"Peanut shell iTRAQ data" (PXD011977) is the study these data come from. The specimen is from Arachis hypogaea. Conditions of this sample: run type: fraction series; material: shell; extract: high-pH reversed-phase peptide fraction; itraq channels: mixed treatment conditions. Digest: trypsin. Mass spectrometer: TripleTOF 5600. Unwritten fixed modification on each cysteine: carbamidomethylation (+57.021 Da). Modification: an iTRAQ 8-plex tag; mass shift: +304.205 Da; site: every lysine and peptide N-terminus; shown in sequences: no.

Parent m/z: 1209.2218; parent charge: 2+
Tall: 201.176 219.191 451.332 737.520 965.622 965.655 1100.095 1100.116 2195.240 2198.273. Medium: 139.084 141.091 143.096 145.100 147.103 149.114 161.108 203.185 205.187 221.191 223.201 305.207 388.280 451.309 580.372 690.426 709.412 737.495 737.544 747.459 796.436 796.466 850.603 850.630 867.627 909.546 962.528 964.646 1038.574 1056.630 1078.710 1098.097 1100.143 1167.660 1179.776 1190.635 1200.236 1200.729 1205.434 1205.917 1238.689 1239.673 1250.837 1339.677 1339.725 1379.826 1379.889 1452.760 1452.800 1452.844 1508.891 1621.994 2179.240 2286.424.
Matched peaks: 580.372: y2+, 690.426: b7++, 709.412: y3+, 737.520: b1+, 796.436: y4+, 850.603: b2+, 965.622: b3+, 1038.574: y6+, 1078.710: b4+, 1179.776: b5+, 1339.677: y9+, 1379.826: b7+, 1452.760: y10+, 1508.891: b8+, 1621.994: b9+
Match: KLDLTAEELSEEK (99%)
Precursor error: +19.1 ppm; Bonds covered: 10 of 12; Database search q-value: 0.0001; Neutral mass: 2416.429 Da